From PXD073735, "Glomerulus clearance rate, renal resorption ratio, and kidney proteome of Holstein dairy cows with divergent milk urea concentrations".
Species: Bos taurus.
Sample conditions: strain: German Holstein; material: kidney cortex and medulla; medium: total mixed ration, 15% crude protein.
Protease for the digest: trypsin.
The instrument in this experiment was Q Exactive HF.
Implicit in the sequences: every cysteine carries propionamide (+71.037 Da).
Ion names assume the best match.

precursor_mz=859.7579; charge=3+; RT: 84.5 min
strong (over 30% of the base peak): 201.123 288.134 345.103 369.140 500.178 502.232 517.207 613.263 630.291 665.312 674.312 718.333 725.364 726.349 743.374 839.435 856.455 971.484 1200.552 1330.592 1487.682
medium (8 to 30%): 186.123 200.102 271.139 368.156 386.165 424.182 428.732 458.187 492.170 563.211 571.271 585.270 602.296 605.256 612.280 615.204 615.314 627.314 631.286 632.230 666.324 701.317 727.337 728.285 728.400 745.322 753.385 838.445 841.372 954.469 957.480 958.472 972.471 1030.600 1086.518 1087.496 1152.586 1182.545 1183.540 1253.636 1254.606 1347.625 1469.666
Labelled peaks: 200.102 b2 +QA, 271.139 b3 +A, 386.165 b4 +D, 517.207 b5 +M, 630.291 b6 +I, 743.374 b7 +L, 856.455 b8 +L, 971.484 b9 +D, 1086.518 b10 +D, 1200.552 b11 +N, 1347.625 b12 +F, 368.156 b4-H2O, 369.140 b4-NH3, 500.178 b5-NH3, 612.280 b6-H2O, 613.263 b6-NH3, 725.364 b7-H2O, 726.349 b7-NH3, 838.445 b8-H2O, 839.435 b8-NH3, 1182.545 b11-H2O, 1330.592 b12-NH3, 1487.682 b14-H2O, 602.296 a6, 201.123 internal-SI, 345.103 internal-DDN, 458.187 internal-LDDN, 492.170 internal-DDNF, 1183.540 b11-H2O M+1
Candidate sequences:
1. QAADMILLDDNFASIVTGVEEGRL (strong, 90%)
Chemical formula: C111H181N29O39S
Theoretical neutral mass: 2576.2792 Da
Error: -10.6 ppm
Explained intensity: 59%